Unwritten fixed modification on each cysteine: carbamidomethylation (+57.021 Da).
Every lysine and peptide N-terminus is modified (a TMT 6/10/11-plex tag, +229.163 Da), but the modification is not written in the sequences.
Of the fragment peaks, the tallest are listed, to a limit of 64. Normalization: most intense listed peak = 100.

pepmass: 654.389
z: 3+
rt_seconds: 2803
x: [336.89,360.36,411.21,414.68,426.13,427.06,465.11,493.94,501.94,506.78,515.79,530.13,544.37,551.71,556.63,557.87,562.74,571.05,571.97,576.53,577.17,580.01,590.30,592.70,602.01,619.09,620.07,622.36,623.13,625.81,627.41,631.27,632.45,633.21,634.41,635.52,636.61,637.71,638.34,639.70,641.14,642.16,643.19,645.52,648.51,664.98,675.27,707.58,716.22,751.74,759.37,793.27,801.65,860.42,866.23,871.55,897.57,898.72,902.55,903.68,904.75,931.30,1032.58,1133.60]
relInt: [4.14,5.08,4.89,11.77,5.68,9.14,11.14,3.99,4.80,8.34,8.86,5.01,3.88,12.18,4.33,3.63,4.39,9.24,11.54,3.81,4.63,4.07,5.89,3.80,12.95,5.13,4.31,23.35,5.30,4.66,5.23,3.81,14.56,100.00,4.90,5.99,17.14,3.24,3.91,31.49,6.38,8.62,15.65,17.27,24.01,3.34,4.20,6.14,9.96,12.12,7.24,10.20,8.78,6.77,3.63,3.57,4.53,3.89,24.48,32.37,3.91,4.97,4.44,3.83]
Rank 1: KIQTTATTQAVQGR (confidence 99%)
Mods: only the fixed ones
Share of listed intensity explained: 21%
Source protein: Neurobeachin (Nbea, Q9EPN1)
Protein's organism: Mus musculus
Observed mass: 1960.145 Da
Identified fragments: 648.51 (precursor-18^3); 622.36 (y12-18^2); 602.01 (b7^2); 551.71 (b6^2); 414.68 (b3^2); 515.79 (b5^2); 801.65 (b11^2); 759.37 (y7); 860.42 (y8); 360.36 (y3); 1032.58 (y10); 1133.60 (y11)

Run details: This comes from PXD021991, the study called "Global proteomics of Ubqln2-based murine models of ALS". Species in the dataset: Homo sapiens and Mus musculus. Sample conditions: material: hippocampus; tmt channels: Ubqln2 knockout and wild type littermates mixed; method: TMT10-plex SPS-MS3, Orbitrap Fusion; fraction: 3. Digestion of the proteins employed trypsin. Which fragmentation method? CID. The fragment scans are low resolution (about ±0.5 m/z).